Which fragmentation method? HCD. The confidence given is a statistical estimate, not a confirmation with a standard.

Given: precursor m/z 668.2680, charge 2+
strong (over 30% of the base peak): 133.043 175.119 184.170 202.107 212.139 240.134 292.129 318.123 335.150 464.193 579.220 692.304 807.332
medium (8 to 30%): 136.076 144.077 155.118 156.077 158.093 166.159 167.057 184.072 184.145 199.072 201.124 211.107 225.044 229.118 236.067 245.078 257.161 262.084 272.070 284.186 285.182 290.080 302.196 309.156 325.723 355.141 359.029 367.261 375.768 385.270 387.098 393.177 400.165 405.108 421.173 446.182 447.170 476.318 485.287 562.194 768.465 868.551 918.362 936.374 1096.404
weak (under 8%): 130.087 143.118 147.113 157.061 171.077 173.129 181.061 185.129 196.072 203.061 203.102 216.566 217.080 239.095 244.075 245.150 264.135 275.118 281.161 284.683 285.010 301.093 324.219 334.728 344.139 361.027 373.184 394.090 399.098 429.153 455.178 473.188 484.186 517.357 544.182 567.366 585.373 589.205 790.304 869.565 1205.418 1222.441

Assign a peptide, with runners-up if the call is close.
(+43.01)-PVC(+57.02)EDIDEC(+57.02)R (secure, 99%)

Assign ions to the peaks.
133.04 -> immonium C(cam), 158.09 -> y1-NH3, 175.12 -> y1, 201.12 -> int(DI-CO), 212.14 -> a2, 217.08 -> int(ED-CO), 229.12 -> int(DI), 240.13 -> b2, 245.08 -> int(ED), 262.08 -> int(C(+57.02)E-CO), 272.07 -> int(C(+57.02)E-H2O), 290.08 -> int(C(+57.02)E), 318.12 -> y2-NH3, 335.15 -> y2, 387.10 -> int(C(+57.02)ED-H2O), 400.17 -> b3, 405.11 -> int(C(+57.02)ED), 446.18 -> y3-H2O, 447.17 -> y3-NH3, 464.19 -> y3, 473.19 -> int(EDID), 562.19 -> y4-NH3, 579.22 -> y4, 692.30 -> y5, 790.30 -> y6-NH3, 807.33 -> y6, 918.36 -> y7-H2O, 936.37 -> y7, 1096.40 -> y8